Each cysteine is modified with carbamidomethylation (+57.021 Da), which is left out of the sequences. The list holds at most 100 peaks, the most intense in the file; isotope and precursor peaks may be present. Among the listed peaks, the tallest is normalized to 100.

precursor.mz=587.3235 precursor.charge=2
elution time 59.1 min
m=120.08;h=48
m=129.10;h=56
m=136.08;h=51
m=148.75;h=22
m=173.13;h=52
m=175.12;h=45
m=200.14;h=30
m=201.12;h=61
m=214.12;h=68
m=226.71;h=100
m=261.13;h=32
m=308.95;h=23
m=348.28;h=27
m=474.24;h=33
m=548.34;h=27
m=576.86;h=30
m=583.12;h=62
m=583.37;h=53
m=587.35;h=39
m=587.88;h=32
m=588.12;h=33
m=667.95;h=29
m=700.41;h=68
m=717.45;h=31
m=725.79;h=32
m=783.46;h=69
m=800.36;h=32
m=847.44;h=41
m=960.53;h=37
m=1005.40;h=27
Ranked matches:
  VNIM[+15.9949]LLNGQR (99%)
Molecular formula: C49H88N16O15S | Precursor mass error: -1.0 ppm | Explained intensity: 23% | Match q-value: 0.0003 | Source protein: Tyrosine-protein phosphatase non-receptor type 13 (PTPN13, Q12923) | Location: 574-583 | Organism: Homo sapiens
What each peak is: 175.12 y1, 847.44 y7, 960.53 y8, 214.12 b2, 474.24 b4, 700.41 b6

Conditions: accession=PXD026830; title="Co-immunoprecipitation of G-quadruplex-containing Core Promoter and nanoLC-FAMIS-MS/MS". Organism: Homo sapiens. Sample details: strain: HEK293T; material: nuclear extract; extract: pull-down with biotinylated G4-containing core promoter DNA; treatment: TMPyP4; dose: 20 µM. The peptides come from proteins digested with trypsin. The spectra come from Orbitrap Exploris 480, and fragmentation was by HCD.